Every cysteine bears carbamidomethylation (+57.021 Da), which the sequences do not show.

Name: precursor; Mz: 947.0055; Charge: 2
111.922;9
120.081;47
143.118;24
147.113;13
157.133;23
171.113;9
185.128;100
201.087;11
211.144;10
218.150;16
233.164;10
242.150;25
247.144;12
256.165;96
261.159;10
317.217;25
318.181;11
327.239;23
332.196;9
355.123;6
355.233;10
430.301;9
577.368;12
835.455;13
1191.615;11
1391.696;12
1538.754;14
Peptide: IAAVFAEDQIEEFIVAK
Match confidence: 0.99
Modifications: none; Formula: C88H137N19O27; Precursor mass error: +1.8 ppm; Bond coverage: 11 of 16; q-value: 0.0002
Peak labels: 185.13: b2; 256.17: b3; 120.08: F immonium; 317.22: y3; 242.15: int. QI; 143.12: int. AV-CO; 157.13: a2; 327.24: a4; 218.15: y2; 147.11: y1; 835.46: y7; 1391.70: y12; 577.37: y5; 247.14: int. VF; 201.09: int. AE; 1191.62: y10; 318.18: int. AVF; 355.23: b4; 261.16: int. FI; 233.16: int. FI-CO; 171.11: int. AV; 430.30: y4

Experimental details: Source species: Synechococcus elongatus PCC 7942 = FACHB-805. Proteins were proteolysed with trypsin. Instrument of acquisition: Q Exactive.